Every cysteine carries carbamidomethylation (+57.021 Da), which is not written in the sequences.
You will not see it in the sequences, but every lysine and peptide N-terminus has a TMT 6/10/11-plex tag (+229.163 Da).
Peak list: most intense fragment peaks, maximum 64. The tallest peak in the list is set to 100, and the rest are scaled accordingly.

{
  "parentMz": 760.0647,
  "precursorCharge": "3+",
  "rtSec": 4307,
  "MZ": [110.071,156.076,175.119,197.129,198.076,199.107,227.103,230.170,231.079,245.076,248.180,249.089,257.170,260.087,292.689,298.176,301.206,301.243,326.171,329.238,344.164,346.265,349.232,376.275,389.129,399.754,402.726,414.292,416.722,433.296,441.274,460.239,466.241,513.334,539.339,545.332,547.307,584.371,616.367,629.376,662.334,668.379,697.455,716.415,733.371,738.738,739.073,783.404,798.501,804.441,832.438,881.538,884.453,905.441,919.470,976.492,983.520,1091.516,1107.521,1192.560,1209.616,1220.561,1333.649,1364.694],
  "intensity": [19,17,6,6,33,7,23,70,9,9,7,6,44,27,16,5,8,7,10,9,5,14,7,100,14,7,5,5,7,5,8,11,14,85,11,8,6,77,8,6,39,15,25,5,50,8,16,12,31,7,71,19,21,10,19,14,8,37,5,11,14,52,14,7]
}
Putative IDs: {"VW[+31.9898]DAVSGDELM[+15.9949]TLAHK": 0.90}
Modified residues: dioxidation on W2 and oxidation on M11
Precursor mass error: +0.3 ppm
Measured neutral mass: 2277.172 Da
Stretches of unproven order: none
Annotated peaks: {"y1": 376.275, "y2": 513.334, "y2++": 257.170, "y3": 584.371, "y3++": 292.689, "y4": 697.455, "y4++": 349.232, "y5": 798.501, "y5++": 399.754, "b1": 329.238, "b2": 547.307, "b3": 662.334, "b4": 733.371, "b5": 832.438, "b6": 919.470, "b7": 976.492, "b8": 1091.516, "b9": 1220.561, "b10": 1333.649, "y6-CH4SO": 881.538, "a1": 301.243, "a5": 804.441, "a9": 1192.560, "internal-M[+15.9949]T-H2O": 231.079, "internal-DE": 245.076, "internal-M[+15.9949]T": 249.089, "internal-SGD": 260.087, "internal-SGDE": 389.129, "immonium H": 110.071, "tag ion": 230.170}

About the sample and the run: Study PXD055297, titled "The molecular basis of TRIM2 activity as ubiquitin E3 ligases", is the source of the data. Species in the dataset: Homo sapiens and Mus musculus. The sample: method: TMT isobaric labelling, high pH reversed-phase fractionation, nanoLC-MS/MS DDA; fraction: fraction 3. The protease used was trypsin. Fragmentation by HCD.